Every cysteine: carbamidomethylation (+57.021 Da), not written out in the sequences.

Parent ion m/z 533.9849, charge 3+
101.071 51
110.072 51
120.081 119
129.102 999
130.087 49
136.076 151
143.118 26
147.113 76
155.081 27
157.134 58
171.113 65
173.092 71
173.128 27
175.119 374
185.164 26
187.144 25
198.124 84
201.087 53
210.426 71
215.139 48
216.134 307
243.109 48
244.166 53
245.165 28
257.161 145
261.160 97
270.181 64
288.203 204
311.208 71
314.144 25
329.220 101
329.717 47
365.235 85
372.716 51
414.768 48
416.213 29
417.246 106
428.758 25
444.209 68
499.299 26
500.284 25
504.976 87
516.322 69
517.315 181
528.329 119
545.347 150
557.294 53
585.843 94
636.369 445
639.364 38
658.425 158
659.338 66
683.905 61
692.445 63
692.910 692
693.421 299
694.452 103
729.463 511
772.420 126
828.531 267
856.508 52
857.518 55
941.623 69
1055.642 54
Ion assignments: 175.119 -> y1 | 288.203 -> y2 | 417.246 -> y3 | 545.347 -> y4 | 658.425 -> y5 | 329.717 -> y5(2+) | 729.463 -> y6 | 365.235 -> y6(2+) | 828.531 -> y7 | 414.768 -> y7(2+) | 941.623 -> y8 | 528.329 -> y9(2+) | 585.843 -> y10(2+) | 636.369 -> y11(2+) | 692.910 -> y12(2+) | 504.976 -> y13(3+) | 216.134 -> b2 | 329.220 -> b3 | 659.338 -> b6 | 772.420 -> b7 | 683.905 -> y12-H2O(2+) | 198.124 -> b2-H2O | 311.208 -> b3-H2O | 143.118 -> internal-VA-CO | 171.113 -> internal-VA | 187.144 -> internal-LT-CO | 215.139 -> internal-LT | 444.209 -> internal-LTDN
Putative peptide: SKLTDNLVALKEIR, 0.99
PTMs: none | Calculated monoisotopic mass: 1598.9356 Da | Taxon: Homo sapiens

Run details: Sample organism: Homo sapiens. Conditions of this sample: material: cultured breast cancer cells. The peptides come from proteins digested with trypsin. For these spectra the fragmentation method was HCD.